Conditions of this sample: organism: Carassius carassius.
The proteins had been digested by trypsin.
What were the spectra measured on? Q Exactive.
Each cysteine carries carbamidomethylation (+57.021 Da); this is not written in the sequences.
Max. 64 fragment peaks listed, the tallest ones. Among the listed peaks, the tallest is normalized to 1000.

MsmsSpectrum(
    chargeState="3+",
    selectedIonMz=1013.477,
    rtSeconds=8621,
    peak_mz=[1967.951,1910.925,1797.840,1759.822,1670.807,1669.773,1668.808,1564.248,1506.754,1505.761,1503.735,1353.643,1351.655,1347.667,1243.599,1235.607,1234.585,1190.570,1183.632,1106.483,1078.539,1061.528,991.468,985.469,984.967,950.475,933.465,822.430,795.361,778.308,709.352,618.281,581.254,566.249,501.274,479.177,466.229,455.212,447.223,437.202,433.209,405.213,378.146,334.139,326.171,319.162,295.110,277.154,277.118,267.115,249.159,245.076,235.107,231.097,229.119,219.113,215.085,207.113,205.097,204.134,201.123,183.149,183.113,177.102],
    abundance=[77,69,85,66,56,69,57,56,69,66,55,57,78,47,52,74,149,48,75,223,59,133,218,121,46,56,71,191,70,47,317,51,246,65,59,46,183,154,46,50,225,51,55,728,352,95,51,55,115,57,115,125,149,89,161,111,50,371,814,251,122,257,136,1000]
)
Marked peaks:
y2+	204.134
y3+	319.162
y4+	466.229
y5+	581.254
y7+	822.430
y8+	950.475
y9+	1078.539
y11+	1351.655
y16++	984.967
b2+	205.097
b3+	334.139
b4+	433.209
b6+	709.352
y8-NH3+	933.465
y9-NH3+	1061.528
b14-H2O+	1669.773
a2+	177.102
a4+	405.213
internal EV-CO	201.123
internal EV	229.119
internal TE	231.097
internal DE	245.076
internal LY-CO	249.159
internal YM-CO	267.115
internal FE	277.118
internal LY	277.154
internal YM	295.110
internal PID	326.171
internal EPID	455.212
internal PIDEYC	778.308
Interpretation: GFEVLYMTEPIDEYCIQQLKDFDGK
Probability: 0.99
PTMs: only the fixed ones; Monoisotopic mass: 3037.4089 Da; Intensity explained: 65%; Neutral mass: 3037.409 Da; Residues whose order the peaks leave open: G1-F2, L5-Y6, M7-E9, P10-Y14, C15-I16, L19-K20, G24-K25